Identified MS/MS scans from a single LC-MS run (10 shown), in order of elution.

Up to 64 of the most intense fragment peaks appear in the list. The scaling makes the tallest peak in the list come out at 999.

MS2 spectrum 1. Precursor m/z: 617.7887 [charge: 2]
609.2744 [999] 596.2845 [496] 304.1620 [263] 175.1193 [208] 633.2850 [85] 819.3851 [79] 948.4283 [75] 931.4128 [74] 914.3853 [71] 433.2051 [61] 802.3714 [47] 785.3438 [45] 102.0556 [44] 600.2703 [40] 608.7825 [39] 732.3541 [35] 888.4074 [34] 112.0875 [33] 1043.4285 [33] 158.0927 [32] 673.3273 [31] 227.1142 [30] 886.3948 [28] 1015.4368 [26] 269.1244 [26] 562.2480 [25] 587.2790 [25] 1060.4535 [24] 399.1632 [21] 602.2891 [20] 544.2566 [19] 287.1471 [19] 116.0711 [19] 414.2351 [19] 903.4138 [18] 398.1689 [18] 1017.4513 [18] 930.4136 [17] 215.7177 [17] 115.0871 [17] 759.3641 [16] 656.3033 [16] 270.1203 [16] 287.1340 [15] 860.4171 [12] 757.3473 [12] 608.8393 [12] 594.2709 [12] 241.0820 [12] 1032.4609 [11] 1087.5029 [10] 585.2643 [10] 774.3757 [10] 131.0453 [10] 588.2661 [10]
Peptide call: [Carbamyl]-SRESVAEEER
Confidence: 0.90
Runners-up: none
Elemental formula: C47H79N17O22
Mass error: +3.5 ppm
Share of listed intensity explained: 74%
Assignments: 175.1193 y1; 304.1620 y2; 433.2051 y3; 562.2480 y4; 633.2850 y5; 732.3541 y6; 819.3851 y7; 948.4283 y8; 131.0453 b1; 287.1471 b2; 602.2891 b5; 673.3273 b6; 802.3714 b7; 931.4128 b8; 1060.4535 b9; 158.0927 y1-NH3; 287.1340 y2-NH3; 930.4136 y8-H2O; 1087.5029 y9-NH3; 544.2566 y9-NH3++; 270.1203 b2-NH3; 399.1632 b3-NH3; 585.2643 b5-NH3; 656.3033 b6-NH3; 785.3438 b7-NH3; 914.3853 b8-NH3; 1043.4285 b9-NH3; 774.3757 a7; 903.4138 a8; 1032.4609 a9; 608.7825 parent-H2O++; 609.2744 parent-NH3++; 102.0556 Imm-E; 112.0875 Imm-R-NH3

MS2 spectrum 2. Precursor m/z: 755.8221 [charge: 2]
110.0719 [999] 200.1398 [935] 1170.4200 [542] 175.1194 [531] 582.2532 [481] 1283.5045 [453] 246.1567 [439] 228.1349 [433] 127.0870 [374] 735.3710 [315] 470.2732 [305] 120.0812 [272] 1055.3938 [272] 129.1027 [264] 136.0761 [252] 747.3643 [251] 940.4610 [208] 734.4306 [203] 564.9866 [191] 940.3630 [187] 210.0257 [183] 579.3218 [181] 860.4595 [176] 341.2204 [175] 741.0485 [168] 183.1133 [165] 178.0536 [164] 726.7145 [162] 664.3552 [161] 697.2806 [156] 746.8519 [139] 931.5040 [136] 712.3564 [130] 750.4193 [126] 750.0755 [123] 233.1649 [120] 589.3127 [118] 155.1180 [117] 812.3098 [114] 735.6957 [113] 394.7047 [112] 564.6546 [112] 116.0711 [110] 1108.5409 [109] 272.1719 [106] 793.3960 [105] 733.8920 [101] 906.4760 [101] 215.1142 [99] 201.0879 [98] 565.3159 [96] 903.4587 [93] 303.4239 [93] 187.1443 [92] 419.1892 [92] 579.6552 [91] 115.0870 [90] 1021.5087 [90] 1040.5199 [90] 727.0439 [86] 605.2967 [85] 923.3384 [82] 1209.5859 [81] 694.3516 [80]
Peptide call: NLLDDQDDYRDE
Confidence: 0.99
Runners-up: none
Elemental formula: C61H91N17O28
Mass error: +5.1 ppm
Share of listed intensity explained: 32%
Assignments: 419.1892 y3; 582.2532 y4; 697.2806 y5; 812.3098 y6; 940.3630 y7; 1055.3938 y8; 1170.4200 y9; 1283.5045 y10; 228.1349 b2; 341.2204 b3; 923.3384 y7-NH3; 200.1398 a2; 136.0761 Imm-Y

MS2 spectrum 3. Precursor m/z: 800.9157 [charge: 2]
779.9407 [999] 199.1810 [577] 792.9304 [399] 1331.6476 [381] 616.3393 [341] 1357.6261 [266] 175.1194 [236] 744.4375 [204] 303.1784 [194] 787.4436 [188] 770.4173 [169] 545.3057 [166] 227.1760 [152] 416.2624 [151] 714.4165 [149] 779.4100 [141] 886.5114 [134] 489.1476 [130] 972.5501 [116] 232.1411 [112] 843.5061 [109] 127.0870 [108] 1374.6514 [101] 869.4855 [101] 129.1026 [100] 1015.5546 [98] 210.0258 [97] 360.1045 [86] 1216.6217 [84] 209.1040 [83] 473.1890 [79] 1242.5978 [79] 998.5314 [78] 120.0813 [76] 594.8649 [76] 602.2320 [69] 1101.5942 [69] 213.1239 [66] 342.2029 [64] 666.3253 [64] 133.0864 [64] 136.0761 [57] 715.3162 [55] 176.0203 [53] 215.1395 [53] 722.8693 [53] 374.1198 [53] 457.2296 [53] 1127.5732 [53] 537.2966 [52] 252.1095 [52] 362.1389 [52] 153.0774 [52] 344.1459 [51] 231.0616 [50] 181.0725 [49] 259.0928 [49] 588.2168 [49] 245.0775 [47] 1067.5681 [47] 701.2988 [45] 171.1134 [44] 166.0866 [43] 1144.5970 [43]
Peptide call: IIDDEEVK[Carbamyl]AEIAGR
Confidence: 0.90
Runners-up: none
Elemental formula: C67H113N19O26
Mass error: +4.0 ppm
Share of listed intensity explained: 49%
Assignments: 175.1194 y1; 232.1411 y2; 303.1784 y3; 416.2624 y4; 545.3057 y5; 616.3393 y6; 787.4436 y7; 886.5114 y8; 1015.5546 y9; 1144.5970 y10; 1374.6514 y12; 227.1760 b2; 342.2029 b3; 457.2296 b4; 715.3162 b6; 770.4173 y7-NH3; 869.4855 y8-NH3; 998.5314 y9-NH3; 1127.5732 y10-NH3; 1242.5978 y11-NH3; 1357.6261 y12-NH3; 199.1810 a2; 231.0616 int DD; 245.0775 int DE; 259.0928 int EE; 344.1459 int IDD; 360.1045 int DDE; 374.1198 int DEE; 473.1890 int IDDE; 489.1476 int DDEE

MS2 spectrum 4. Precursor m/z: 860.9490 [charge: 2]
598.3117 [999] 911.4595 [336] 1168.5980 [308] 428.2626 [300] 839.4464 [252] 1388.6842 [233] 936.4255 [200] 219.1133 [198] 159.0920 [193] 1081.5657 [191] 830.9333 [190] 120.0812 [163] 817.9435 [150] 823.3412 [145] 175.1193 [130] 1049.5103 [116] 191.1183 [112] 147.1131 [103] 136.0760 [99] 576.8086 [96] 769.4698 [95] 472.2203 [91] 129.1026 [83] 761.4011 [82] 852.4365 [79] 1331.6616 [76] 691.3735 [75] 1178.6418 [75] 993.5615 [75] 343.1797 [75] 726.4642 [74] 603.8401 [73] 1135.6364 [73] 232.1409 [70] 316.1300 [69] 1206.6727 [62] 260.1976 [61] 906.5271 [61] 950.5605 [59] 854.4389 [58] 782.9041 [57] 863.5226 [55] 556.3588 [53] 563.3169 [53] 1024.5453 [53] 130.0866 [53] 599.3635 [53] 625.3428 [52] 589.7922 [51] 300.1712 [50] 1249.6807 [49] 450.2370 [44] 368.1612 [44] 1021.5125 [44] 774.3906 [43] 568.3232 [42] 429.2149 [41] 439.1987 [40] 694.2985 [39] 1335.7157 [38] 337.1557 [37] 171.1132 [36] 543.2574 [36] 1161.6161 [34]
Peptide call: FAIGYSGIGYQTSTVR at M+1
Confidence: 0.90
Runners-up: none
Elemental formula: C78H118N20O24
Share of listed intensity explained: 29%
Assignments: 175.1193 y1; 563.3169 y5; 691.3735 y6; 854.4389 y7; 911.4595 y8; 1024.5453 y9; 1081.5657 y10; 1168.5980 y11; 1331.6616 y12; 1388.6842 y13; 219.1133 b2; 191.1183 a2; 120.0812 Imm-F; 136.0760 Imm-Y

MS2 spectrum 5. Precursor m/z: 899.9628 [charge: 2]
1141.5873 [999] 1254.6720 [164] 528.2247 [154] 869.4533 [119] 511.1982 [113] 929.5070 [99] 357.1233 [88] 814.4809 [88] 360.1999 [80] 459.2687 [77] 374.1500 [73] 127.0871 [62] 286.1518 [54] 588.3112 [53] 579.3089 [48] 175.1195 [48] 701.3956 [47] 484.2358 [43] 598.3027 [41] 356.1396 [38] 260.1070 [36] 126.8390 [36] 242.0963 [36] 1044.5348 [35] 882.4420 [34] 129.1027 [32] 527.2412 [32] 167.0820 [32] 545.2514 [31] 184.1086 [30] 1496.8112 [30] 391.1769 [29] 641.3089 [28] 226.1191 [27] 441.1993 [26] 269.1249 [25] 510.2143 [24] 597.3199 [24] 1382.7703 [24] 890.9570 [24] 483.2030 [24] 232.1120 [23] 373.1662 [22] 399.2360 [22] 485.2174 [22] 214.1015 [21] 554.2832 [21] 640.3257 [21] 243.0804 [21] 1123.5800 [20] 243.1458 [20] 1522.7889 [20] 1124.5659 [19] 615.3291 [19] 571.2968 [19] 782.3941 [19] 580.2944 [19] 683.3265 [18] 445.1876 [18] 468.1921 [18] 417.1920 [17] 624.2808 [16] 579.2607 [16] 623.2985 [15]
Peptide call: QMNK[Carbamyl]LPDDIIEVGQR
Confidence: 0.90
Runners-up: none
Elemental formula: C75H127N23O26S
Mass error: +3.7 ppm
Share of listed intensity explained: 71%
Assignments: 175.1195 y1; 360.1999 y3; 459.2687 y4; 588.3112 y5; 701.3956 y6; 814.4809 y7; 929.5070 y8; 1044.5348 y9; 1141.5873 y10; 571.2968 y10++; 1254.6720 y11; 260.1070 b2; 374.1500 b3; 545.2514 b4; 286.1518 y2-NH3; 1123.5800 y10-H2O; 1124.5659 y10-NH3; 1522.7889 y13-NH3; 242.0963 b2-H2O; 243.0804 b2-NH3; 356.1396 b3-H2O; 357.1233 b3-NH3; 527.2412 b4-H2O; 528.2247 b4-NH3; 640.3257 b5-H2O; 641.3089 b5-NH3; 232.1120 a2; 890.9570 parent-H2O++; 399.2360 int NK[Carbamyl]L; 417.1920 int MNK[Carbamyl]; 441.1993 int LPDD; 554.2832 int PDDII; 683.3265 int PDDIIE

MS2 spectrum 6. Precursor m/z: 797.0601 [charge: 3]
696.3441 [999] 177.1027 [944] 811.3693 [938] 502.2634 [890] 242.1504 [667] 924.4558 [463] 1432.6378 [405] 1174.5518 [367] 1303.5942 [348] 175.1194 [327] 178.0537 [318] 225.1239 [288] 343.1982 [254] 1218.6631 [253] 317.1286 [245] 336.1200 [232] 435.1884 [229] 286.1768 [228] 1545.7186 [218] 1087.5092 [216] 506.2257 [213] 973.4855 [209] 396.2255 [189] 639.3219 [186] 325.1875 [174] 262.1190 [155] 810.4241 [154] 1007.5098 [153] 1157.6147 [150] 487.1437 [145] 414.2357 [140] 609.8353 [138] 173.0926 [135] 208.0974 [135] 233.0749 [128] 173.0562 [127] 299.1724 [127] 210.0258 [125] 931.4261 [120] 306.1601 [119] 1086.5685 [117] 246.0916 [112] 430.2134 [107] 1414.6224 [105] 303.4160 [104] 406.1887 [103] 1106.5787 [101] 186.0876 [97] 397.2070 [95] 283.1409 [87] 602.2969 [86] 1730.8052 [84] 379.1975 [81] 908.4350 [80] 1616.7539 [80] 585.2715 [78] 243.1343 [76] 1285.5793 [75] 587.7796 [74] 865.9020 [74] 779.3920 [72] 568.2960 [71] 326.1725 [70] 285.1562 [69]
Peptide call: LQTAIMNALEESYLN[Deamidated]GHPTER at M+1
Confidence: 0.90
Runners-up: none
Elemental formula: C102H162N28O36S
Share of listed intensity explained: 66%
Assignments: 175.1194 y1; 502.2634 y4; 639.3219 y5; 696.3441 y6; 811.3693 y7; 406.1887 y7++; 924.4558 y8; 1087.5092 y9; 1174.5518 y10; 587.7796 y10++; 1303.5942 y11; 1432.6378 y12; 1545.7186 y13; 1616.7539 y14; 1730.8052 y15; 865.9020 y15++; 931.4261 y16++; 242.1504 b2; 343.1982 b3; 414.2357 b4; 1285.5793 y11-H2O; 1414.6224 y12-H2O; 225.1239 b2-NH3; 325.1875 b3-H2O; 326.1725 b3-NH3; 396.2255 b4-H2O; 397.2070 b4-NH3; 173.0562 int N[Deamidated]G; 173.0926 int TA; 186.0876 int NA; 243.1343 int LE; 246.0916 int MN; 286.1768 int TAI; 299.1724 int NAL; 317.1286 int MNA; 430.2134 int AIMN

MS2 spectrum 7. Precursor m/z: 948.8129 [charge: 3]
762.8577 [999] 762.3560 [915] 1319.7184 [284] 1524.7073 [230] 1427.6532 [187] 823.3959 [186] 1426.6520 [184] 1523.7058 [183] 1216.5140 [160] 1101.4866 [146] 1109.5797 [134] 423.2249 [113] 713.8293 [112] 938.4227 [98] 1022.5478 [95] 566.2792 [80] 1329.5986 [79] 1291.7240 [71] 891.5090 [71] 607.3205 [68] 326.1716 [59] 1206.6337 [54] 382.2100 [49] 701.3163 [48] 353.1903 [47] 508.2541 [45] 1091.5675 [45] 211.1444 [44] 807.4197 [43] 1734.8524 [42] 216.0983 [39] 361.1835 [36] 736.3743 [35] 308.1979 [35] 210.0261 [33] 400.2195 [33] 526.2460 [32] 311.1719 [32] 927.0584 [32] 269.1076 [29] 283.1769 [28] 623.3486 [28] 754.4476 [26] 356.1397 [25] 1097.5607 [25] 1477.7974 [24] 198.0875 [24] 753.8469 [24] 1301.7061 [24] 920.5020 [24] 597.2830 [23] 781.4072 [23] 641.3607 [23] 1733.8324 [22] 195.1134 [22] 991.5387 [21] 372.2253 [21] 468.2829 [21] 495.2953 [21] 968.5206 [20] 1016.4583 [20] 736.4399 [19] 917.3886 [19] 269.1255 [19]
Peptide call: GGTLALAGIHMSPIPPLDYDSEVFGER at M+2
Confidence: 0.99
Runners-up: none
Elemental formula: C127H196N32O40S
Share of listed intensity explained: 89%
Assignments: 361.1835 y3; 508.2541 y4; 607.3205 y5; 823.3959 y7; 938.4227 y8; 1101.4866 y9; 1216.5140 y10; 1329.5986 y11; 1426.6520 y12; 713.8293 y12++; 1523.7058 y13; 762.3560 y13++; 1733.8324 y15; 216.0983 b3; 400.2195 b5; 641.3607 b8; 754.4476 b9; 891.5090 b10; 1022.5478 b11; 1109.5797 b12; 1206.6337 b13; 1319.7184 b14; 753.8469 y13-NH3++; 198.0875 b3-H2O; 311.1719 b4-H2O; 382.2100 b5-H2O; 495.2953 b6-H2O; 623.3486 b8-H2O; 736.4399 b9-H2O; 1091.5675 b12-H2O; 1301.7061 b14-H2O; 372.2253 a5; 1291.7240 a14; 195.1134 int PP; 211.1444 int PI; 269.1076 int HM; 308.1979 int PIP; 326.1716 int PLD; 356.1397 int HMS; 423.2249 int PPLD; 701.3163 int PPLDYD; 762.8577 y13++ iso1; 1427.6532 y12 iso1; 1524.7073 y13 iso1

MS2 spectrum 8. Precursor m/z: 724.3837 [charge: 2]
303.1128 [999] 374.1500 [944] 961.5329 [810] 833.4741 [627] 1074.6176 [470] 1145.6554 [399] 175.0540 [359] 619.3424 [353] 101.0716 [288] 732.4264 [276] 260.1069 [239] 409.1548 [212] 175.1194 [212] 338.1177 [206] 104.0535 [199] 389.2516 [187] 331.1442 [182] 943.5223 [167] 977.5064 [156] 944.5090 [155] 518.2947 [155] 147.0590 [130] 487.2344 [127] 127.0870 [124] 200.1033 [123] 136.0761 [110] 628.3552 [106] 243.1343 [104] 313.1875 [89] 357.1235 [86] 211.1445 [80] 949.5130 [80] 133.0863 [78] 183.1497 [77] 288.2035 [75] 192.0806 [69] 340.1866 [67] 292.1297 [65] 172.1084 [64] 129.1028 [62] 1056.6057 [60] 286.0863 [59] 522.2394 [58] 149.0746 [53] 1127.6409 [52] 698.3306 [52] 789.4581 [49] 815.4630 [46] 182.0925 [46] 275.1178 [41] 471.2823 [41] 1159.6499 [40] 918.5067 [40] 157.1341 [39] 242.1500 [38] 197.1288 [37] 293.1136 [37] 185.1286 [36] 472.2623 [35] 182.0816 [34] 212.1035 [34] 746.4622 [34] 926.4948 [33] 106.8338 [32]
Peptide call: [Carbamyl]-MQALQTLTETLR
Confidence: 0.85
Runners-up: other (prob. 0.15)
Elemental formula: C60H106N18O21S
Mass error: +1.9 ppm
Share of listed intensity explained: 76%
Assignments: 175.1194 y1; 288.2035 y2; 389.2516 y3; 518.2947 y4; 619.3424 y5; 732.4264 y6; 833.4741 y7; 961.5329 y8; 1074.6176 y9; 1145.6554 y10; 175.0540 b1; 303.1128 b2; 374.1500 b3; 487.2344 b4; 815.4630 y7-H2O; 943.5223 y8-H2O; 944.5090 y8-NH3; 472.2623 y8-H2O++; 1056.6057 y9-H2O; 1127.6409 y10-H2O; 628.3552 y11-H2O++; 286.0863 b2-NH3; 357.1235 b3-NH3; 698.3306 b6-H2O; 147.0590 a1; 275.1178 a2; 157.1341 int AL-CO; 172.1084 int QA-CO; 185.1286 int AL; 200.1033 int QA; 242.1500 int LQ; 313.1875 int QAL; 101.0716 Imm-Q; 104.0535 Imm-M

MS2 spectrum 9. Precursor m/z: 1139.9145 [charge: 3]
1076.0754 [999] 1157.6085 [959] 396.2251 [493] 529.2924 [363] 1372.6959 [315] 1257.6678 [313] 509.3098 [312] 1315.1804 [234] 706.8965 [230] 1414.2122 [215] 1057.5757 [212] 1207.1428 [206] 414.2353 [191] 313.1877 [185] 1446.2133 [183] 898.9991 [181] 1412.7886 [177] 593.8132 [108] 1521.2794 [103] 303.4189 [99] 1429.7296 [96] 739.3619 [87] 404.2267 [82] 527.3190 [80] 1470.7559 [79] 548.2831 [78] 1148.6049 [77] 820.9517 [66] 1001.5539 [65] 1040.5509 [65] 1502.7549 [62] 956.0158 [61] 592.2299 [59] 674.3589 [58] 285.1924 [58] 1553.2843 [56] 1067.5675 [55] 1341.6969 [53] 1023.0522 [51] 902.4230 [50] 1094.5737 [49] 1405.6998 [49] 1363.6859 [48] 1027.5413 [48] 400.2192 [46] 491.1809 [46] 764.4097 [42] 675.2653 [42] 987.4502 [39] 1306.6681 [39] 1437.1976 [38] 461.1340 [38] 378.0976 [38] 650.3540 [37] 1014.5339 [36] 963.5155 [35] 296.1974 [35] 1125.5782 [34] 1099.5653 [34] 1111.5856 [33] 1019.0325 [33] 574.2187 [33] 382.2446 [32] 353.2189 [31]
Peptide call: [Carbamyl]-GVLTLM[Oxidation]DDTVYPQEGVLDLLEPGLRTETGAR
Confidence: 0.90
Runners-up: none
Elemental formula: C147H241N39O52S
Mass error: +2.4 ppm
Share of listed intensity explained: 86%
Assignments: 404.2267 y4; 1057.5757 y10; 529.2924 y10++; 593.8132 y11++; 650.3540 y12++; 1412.7886 y13; 706.8965 y13++; 764.4097 y14++; 820.9517 y15++; 898.9991 y17++; 963.5155 y18++; 1027.5413 y19++; 1076.0754 y20++; 1157.6085 y21++; 1207.1428 y22++; 1257.6678 y23++; 1315.1804 y24++; 1372.6959 y25++; 1446.2133 y26++; 1502.7549 y27++; 1553.2843 y28++; 313.1877 b3; 414.2353 b4; 527.3190 b5; 674.3589 b6; 1040.5509 y10-NH3; 1019.0325 y19-NH3++; 1067.5675 y20-NH3++; 1148.6049 y21-H2O++; 1306.6681 y24-NH3++; 1363.6859 y25-H2O++; 1414.2122 y26-CH4SO++; 1437.1976 y26-H2O++; 1470.7559 y27-CH4SO++; 1521.2794 y28-CH4SO++; 396.2251 b4-H2O; 509.3098 b5-H2O; 987.4502 b9-H2O; 285.1924 a3; 378.0976 int M[Oxidation]DD; 491.1809 int LM[Oxidation]DD

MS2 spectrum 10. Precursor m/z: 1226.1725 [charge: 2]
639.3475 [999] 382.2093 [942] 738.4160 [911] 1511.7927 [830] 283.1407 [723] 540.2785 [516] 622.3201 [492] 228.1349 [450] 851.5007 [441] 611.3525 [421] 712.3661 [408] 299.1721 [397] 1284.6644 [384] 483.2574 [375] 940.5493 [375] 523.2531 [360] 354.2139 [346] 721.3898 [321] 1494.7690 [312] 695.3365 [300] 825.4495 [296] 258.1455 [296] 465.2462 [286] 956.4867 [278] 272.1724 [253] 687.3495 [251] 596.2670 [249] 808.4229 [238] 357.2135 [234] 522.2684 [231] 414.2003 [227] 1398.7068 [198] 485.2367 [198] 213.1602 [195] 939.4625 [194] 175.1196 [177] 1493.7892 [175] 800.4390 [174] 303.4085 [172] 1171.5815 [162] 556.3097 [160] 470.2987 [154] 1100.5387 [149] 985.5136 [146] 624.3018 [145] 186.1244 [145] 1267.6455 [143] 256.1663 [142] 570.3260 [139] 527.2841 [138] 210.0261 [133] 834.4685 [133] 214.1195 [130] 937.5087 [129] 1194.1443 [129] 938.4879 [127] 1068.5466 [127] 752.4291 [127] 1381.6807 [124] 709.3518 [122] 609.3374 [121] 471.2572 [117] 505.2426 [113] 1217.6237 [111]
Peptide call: VQALDNALMSQLNIPANVTGVVIA
Confidence: 0.90
Runners-up: none
Elemental formula: C107H183N29O34S
Mass error: +4.1 ppm
Share of listed intensity explained: 51%
Assignments: 940.5493 y10; 228.1349 b2; 299.1721 b3; 527.2841 b5; 712.3661 b7; 825.4495 b8; 956.4867 b9; 1171.5815 b11; 1284.6644 b12; 1398.7068 b13; 1511.7927 b14; 624.3018 b6-NH3; 695.3365 b7-NH3; 808.4229 b8-NH3; 938.4879 b9-H2O; 939.4625 b9-NH3; 1267.6455 b12-NH3; 1381.6807 b13-NH3; 1493.7892 b14-H2O; 1494.7690 b14-NH3; 256.1663 int GVV; 258.1455 int VTG; 283.1407 int PAN; 357.2135 int VTGV; 382.2093 int PANV; 414.2003 int ALDN; 483.2574 int PANVT; 540.2785 int PANVTG

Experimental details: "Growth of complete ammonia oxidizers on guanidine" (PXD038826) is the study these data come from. Sampled organism(s): Candidatus Nitrospira inopinata. Cells lysed in urea/thiourea, reduced with DTT, alkylated with iodoacetamide, trypsin digested, desalted on C18 ZipTips; nanoLC-MS on Q Exactive HF, Orbitrap MS 350-1550 m/z at 120,000 resolution. Protease: trypsin. Which instrument and fragmentation? Q Exactive HF and HCD.